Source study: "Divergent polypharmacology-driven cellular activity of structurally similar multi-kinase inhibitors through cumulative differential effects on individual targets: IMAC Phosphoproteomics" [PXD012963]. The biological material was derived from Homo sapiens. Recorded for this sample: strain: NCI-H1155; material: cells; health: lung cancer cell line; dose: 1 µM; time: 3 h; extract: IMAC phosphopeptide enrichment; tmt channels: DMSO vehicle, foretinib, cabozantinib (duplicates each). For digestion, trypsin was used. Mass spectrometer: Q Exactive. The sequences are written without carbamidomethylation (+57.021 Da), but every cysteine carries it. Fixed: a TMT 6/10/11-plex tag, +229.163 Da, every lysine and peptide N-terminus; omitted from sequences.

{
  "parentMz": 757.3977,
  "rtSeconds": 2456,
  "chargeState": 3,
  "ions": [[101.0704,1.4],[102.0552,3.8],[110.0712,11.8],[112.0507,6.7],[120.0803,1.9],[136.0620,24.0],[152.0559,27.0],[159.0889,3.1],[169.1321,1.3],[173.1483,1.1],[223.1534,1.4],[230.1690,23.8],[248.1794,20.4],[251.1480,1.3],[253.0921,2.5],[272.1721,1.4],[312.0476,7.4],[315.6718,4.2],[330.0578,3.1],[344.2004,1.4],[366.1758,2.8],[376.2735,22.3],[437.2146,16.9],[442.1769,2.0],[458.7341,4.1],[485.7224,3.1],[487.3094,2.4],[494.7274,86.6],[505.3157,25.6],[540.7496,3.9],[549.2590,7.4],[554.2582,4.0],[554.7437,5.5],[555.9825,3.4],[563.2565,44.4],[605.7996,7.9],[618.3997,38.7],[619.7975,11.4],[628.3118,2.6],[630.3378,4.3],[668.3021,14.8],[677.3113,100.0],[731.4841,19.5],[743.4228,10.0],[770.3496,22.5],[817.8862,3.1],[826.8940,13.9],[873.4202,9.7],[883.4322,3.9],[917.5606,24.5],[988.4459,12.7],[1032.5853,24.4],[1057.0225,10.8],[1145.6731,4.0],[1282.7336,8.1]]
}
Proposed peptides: {"ERDQDDHIDWLLEK": "99%"}
Chemical formula: C94[13C]8H158N24[15N]2O32; Matched intensity: 79%; Cleavages seen: 10 of 13; Source protein: Vacuolar protein sorting-associated protein 41 homolog (VPS41, P49754); Protein positions: 359-372; Species: Homo sapiens; Stretches of unproven order: E1-D3, Q4-D5
Fragment annotation: 101.0704 = Imm-Q, 102.0552 = Imm-E, 110.0712 = Imm-H, 159.0889 = Imm-W, 223.1534 = internal HI-CO, 230.1690 = intact tag, 251.1480 = internal HI, 253.0921 = internal DH, 315.6718 = b3++, 366.1758 = internal DHI, 376.2735 = y1+, 437.2146 = b5++, 485.7224 = b6-H2O++, 494.7274 = b6++, 505.3157 = y2+, 554.7437 = b7-NH3++, 563.2565 = b7++, 618.3997 = y3+, 619.7975 = b8++, 630.3378 = b3+, 668.3021 = b9-H2O++, 677.3113 = b9++, 731.4841 = y4+, 770.3496 = b10++, 817.8862 = b11-H2O++, 826.8940 = b11++, 873.4202 = b5+, 883.4322 = b12++, 917.5606 = y5+, 988.4459 = b6+, 1032.5853 = y6+, 1145.6731 = y7+, 1282.7336 = y8+